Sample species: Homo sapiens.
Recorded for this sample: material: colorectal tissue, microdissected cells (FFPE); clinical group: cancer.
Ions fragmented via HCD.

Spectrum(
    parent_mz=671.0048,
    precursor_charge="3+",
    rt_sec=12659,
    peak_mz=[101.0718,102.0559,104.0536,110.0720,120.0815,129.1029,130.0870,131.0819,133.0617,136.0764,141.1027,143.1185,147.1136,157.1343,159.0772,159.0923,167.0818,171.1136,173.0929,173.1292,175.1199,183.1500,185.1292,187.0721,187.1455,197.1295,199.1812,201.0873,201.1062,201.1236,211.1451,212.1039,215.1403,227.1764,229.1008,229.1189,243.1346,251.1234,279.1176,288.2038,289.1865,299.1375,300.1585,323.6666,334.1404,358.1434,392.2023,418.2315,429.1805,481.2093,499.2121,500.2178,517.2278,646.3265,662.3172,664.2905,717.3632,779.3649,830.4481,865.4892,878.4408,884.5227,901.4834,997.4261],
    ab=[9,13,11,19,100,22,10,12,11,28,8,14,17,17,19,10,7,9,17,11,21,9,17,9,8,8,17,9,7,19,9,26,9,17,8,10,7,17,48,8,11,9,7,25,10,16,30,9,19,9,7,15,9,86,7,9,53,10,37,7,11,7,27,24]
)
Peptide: ASASAEFFADIALAPMEAAK [0.99]
Mods: none
Chemical formula: C90H139N21O29S
Monoisotopic mass: 2009.9768 Da
Precursor mass error: +7.8 ppm
Order not shown by the fragments: A1-S2, A3-E6, F8-D10, P15-M16
Peak identities: imm(E) 102.0559; imm(M) 104.0536; imm(F) 120.0815; y1-H2O 129.1029; y1-NH3 130.0870; a2 131.0819; y1 147.1136; internal-IA-CO 157.1343; b2 159.0772; internal-AE-CO 173.0929; internal-IA 185.1292; internal-AD 187.0721; internal-AE 201.0873; y4-NH3^2 201.1062; y2-NH3 201.1236; b3-H2O 212.1039; internal-PM 229.1008; internal-DI 229.1189; y3 289.1865; b4-H2O 299.1375; internal-ADI 300.1585; y6^2 323.6666; internal-FAD 334.1404; internal-PME 358.1434; y4 418.2315; internal-APME 429.1805; internal-FFAD 481.2093; b6-H2O 499.2121; internal-PMEAA 500.2178; b6 517.2278; y6 646.3265; b7 664.2905; y7 717.3632; y8 830.4481; y9 901.4834; b10 997.4261